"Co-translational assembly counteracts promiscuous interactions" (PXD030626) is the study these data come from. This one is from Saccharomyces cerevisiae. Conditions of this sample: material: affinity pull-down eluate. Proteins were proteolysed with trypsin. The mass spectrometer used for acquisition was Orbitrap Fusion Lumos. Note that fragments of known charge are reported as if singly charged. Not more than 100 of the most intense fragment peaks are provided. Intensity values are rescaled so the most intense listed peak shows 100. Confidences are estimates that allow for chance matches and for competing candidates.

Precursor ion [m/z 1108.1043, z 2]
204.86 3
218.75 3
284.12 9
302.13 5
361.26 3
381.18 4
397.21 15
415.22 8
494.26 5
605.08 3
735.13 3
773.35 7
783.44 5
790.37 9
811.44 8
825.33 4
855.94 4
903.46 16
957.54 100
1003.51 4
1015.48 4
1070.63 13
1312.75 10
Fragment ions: y9 = 957.54 | b8 = 903.46 | b4-H2O = 397.21 | y10 = 1070.63 | y12 = 1312.75 | b3-H2O = 284.12 | b7 = 790.37 | b4 = 415.22 | b7-NH3 = 773.35 | b3 = 302.13 | int(PPDAL) = 494.26 | int(PPDA) = 381.18 | b9-NH3 = 1015.48
Interpretation: (+42.01)-SATLFNNIELLPPDALFGIK
Assignment confidence: very likely, 90%
Not ruled out: none found
Formula: C104H163N23O30
Precursor mass error: +0.2 ppm
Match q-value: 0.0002
Species: Saccharomyces cerevisiae
Measured neutral mass: 2214.194 Da